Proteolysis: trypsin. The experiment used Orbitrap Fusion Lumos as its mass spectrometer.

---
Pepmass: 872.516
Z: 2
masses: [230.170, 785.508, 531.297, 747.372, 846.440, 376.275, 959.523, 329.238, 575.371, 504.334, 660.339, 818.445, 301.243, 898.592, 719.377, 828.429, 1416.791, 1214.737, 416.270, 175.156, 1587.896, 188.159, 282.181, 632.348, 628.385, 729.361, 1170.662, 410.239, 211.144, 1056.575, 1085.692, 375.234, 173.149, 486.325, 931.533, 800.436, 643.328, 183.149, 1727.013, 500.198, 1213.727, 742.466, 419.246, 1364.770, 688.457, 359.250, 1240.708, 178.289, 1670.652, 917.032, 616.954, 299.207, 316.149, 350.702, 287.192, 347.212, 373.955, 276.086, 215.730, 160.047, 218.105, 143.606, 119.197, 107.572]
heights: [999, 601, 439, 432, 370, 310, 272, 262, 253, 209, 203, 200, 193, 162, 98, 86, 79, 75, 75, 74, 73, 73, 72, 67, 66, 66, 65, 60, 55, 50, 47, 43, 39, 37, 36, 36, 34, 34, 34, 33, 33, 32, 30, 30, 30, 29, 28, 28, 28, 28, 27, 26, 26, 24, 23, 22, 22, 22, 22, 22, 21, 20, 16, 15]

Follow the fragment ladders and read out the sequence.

The precursor appears at m/z 872.516 with charge 2+; its neutral mass is 1743.017 Da.

y series (read from the C-terminus; start 19.018, water plus a proton):
y1 376.275: +357.257 = K(+229.16)
y2 504.334: +128.059 = Q
y3 575.371: +71.037 = A
y4 688.457: +113.086 = L/I
y5 785.508: +97.051 = P
y6 898.592: +113.084 = L/I
y ion 1213.727: +315.135 = a gap (could be E + W, in either order)
Step from the last y ion to MH+: 530.30 = a gap, not read here

The b ladder begins at 1.007 (a proton) and is read from the N-terminus:
b1 329.238: +328.231 = V with the terminal +229.16
b2 416.270: +87.032 = S
b3 531.297: +115.027 = D
b4 660.339: +129.042 = E
b5 747.372: +87.033 = S
b6 846.440: +99.068 = V
b7 959.523: +113.083 = L/I
b8 1056.575: +97.052 = P
b10 1240.708: +184.133 = a gap (could be A + L/I, in either order)
The last b ion falls 485.31 short of MH+ minus water, which corresponds to a gap (could be K(+229.16) + Q, in either order)

Calculated mass 1743.018 Da; matched peptide (+229.16)-VSDESVLPLAQK(+229.16). The masses do not tell L from I, so that choice is not read from the ladders.

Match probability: 0.99
Identified fragments: 183.149 [LP-CO internal]; 211.144 [LP internal]; 230.170 [whole tag]; 282.181 [PLA internal]; 301.243 [a1]; 316.149 [ESV internal]; 329.238 [b1]; 359.250 [y1-NH3]; 376.275 [y1]; 410.239 [PLAQ internal]; 416.270 [b2]; 486.325 [y2-H2O]; 504.334 [y2]; 531.297 [b3]; 575.371 [y3]; 632.348 [a4]; 660.339 [b4]; 688.457 [y4]; 719.377 [a5]; 729.361 [b5-H2O]; 747.372 [b5]; 785.508 [y5]; 818.445 [a6]; 828.429 [b6-H2O]; 846.440 [b6]; 898.592 [y6]; 931.533 [a7]; 959.523 [b7]; 1056.575 [b8]; 1213.727 [y9]; 1240.708 [b10]